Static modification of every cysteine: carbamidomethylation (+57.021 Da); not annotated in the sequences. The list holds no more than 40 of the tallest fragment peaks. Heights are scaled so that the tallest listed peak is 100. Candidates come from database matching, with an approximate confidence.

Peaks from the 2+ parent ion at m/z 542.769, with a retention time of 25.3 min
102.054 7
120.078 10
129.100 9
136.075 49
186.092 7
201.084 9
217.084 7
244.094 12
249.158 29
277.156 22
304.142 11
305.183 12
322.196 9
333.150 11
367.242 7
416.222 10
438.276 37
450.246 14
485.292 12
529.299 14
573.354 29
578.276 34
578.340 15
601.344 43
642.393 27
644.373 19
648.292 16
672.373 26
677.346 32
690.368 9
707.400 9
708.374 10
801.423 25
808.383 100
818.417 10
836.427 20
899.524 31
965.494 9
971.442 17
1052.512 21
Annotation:
m/z 808.383: y8
m/z 136.075: immonium Y
m/z 578.276: y6
m/z 677.346: y7
m/z 249.158: a2
m/z 277.156: b2
m/z 971.442: y9
m/z 305.183: y3
Peptide: LYMVSDATGK
Chance of being right: 0.99
Formula: C47H77N11O16S
Calculated monoisotopic mass: 1083.5270 Da
Explained intensity: 37%
Precursor neutral mass: 1083.523 Da

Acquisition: Material from Cyprinus carpio was analysed. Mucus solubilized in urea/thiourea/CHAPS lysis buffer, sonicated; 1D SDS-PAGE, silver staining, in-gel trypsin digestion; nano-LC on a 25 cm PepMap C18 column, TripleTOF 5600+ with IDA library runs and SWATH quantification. Experimental condition: material: skin mucus; treatment: non-exposed control; group: non-exposed control. Protease: trypsin. The instrument in this experiment was TripleTOF 5600.